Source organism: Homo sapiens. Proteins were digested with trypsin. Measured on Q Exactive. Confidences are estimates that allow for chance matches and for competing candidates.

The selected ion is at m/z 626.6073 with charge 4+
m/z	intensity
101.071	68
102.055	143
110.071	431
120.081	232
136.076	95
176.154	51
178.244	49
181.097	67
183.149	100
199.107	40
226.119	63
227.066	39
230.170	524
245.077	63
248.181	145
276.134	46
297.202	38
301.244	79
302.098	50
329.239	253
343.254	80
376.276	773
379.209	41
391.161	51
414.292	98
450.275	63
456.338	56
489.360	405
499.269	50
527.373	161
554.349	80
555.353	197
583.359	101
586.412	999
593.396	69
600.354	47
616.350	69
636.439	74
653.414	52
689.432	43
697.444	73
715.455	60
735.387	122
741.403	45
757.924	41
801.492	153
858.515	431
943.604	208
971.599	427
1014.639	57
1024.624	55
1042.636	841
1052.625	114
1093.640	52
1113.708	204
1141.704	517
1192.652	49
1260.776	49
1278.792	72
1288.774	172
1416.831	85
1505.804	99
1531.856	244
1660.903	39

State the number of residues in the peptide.
It has 19 residues.

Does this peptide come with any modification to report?
Yes, the peptide bears a TMT 6/10/11-plex tag on the N-terminus and a TMT 6/10/11-plex tag on K19.

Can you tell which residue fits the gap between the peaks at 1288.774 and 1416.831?
Gap: 128.057 | Match: glutamine (Q) | Residue mass: 128.059

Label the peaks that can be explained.
| m/z | ion |
|---|---|
| 101.07 | imm(Q) |
| 102.06 | imm(E) |
| 110.07 | imm(H) |
| 120.08 | imm(F) |
| 227.07 | internal DE-H2O |
| 230.17 | whole tag |
| 245.08 | internal DE |
| 276.13 | internal FQ |
| 302.10 | internal DEG |
| 343.25 | b1 |
| 376.28 | y1 |
| 379.21 | internal HGLA |
| 391.16 | internal FQD |
| 414.29 | b2 |
| 489.36 | y2 |
| 527.37 | b3 |
| 586.41 | y3 |
| 697.44 | y4-H2O |
| 715.46 | y4 |
| 757.92 | b12-NH3^2 |
| 801.49 | b5 |
| 858.52 | b6 |
| 943.60 | a7 |
| 971.60 | b7 |
| 1014.64 | a8 |
| 1024.62 | b8-H2O |
| 1042.64 | b8 |
| 1113.71 | a9 |
| 1141.70 | b9 |
| 1260.78 | a10 |
| 1288.77 | b10 |
| 1416.83 | b11 |
| 1531.86 | b12 |
| 1660.90 | b13 |

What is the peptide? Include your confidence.
[+229.1629]-IALHHGLAVFQDEGAEPLK[+229.1629], probability 99%

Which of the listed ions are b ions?
b1, b2, b3, b5, b6, b7, b8, b9, b10, b11, b12 and b13.

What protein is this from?
Complement C4-A (C4A, P0C0L4), residues 1147 to 1165; it is shared, with other genes numbering 1.

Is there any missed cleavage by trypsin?
It has none.